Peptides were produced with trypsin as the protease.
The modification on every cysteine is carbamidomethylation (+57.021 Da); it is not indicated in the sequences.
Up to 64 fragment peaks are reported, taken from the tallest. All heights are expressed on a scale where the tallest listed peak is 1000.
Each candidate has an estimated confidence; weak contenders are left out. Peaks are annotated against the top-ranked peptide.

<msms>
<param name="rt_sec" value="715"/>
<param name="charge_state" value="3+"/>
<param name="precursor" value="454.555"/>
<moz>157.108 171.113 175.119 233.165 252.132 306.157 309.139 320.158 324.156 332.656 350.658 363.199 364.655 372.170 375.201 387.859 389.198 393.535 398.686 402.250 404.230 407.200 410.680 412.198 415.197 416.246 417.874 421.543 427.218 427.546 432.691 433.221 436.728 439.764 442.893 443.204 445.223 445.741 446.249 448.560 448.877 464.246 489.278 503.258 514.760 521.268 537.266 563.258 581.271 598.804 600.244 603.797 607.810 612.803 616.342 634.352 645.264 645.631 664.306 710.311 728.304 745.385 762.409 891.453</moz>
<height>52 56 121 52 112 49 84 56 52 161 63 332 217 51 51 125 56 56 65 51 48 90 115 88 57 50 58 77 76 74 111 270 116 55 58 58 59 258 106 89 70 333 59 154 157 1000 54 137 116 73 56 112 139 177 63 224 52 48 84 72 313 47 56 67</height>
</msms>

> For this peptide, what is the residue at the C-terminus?
Arginine, R.

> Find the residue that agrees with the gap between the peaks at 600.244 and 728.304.
The gap amounts to 128.060; the matching residue is glutamine (Q) at residue mass 128.059.

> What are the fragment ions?
y1 (175.119), y3 (363.199), y4 (464.246), y5 (521.268), y6 (634.352), y7 (762.409), y8 (891.453), y9^2 (514.760), y11^2 (607.810), b5 (600.244), b6 (728.304), b6^2 (364.655), y1-H2O (157.108), y5-H2O (503.258), y5-H2O^2 (252.132), y6-H2O (616.342), y7-NH3 (745.385), y11-H2O^2 (598.804), b6-CH4SO (664.306), parent-CH4SO^3 (433.221), parent-NH3^3 (448.877), int. LG (171.113)

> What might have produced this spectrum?
M(ox)SVHEQLGTSTR
Match probability: 0.99

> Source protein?
GOLD domain-containing protein (TGME49_237250, S8EZI3), residues 213 to 224.

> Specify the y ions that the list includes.
y1, y3, y4, y5, y6, y7, y8, y9 and y11.

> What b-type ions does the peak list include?
b5 and b6.